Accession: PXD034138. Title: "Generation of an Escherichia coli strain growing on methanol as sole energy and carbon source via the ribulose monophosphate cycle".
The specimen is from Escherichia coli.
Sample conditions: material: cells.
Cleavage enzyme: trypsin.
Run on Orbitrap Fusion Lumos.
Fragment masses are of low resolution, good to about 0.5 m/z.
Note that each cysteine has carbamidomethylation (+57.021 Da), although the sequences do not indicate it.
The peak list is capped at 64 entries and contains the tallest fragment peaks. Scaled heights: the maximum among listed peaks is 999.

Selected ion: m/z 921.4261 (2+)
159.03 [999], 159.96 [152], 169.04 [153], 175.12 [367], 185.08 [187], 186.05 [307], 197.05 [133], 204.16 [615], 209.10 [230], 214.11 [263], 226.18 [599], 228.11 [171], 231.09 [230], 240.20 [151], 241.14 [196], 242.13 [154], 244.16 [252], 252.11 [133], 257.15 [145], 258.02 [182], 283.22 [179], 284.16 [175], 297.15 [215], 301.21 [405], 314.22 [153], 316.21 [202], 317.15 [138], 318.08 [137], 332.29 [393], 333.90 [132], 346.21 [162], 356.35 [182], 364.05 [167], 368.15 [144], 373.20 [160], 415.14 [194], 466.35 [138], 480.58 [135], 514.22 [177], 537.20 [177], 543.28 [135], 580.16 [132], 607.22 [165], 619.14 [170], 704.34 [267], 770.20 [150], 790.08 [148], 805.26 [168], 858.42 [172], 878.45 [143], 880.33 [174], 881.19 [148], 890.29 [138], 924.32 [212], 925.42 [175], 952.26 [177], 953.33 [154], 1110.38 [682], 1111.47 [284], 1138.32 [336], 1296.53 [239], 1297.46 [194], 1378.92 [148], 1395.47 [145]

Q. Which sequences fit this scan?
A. DDTTRDTFWWADKGK (confidence 99%)

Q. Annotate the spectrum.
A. 159.03: imm W; 204.16: y2; 332.29: y3; 1138.32: b9; 186.05: y2-H2O; 704.34: b6 or y6; 231.09: b2; 415.14: b4-H2O; 805.26: b7; 314.22: y3-H2O or b3-H2O

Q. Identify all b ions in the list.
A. b2, b7 and b9.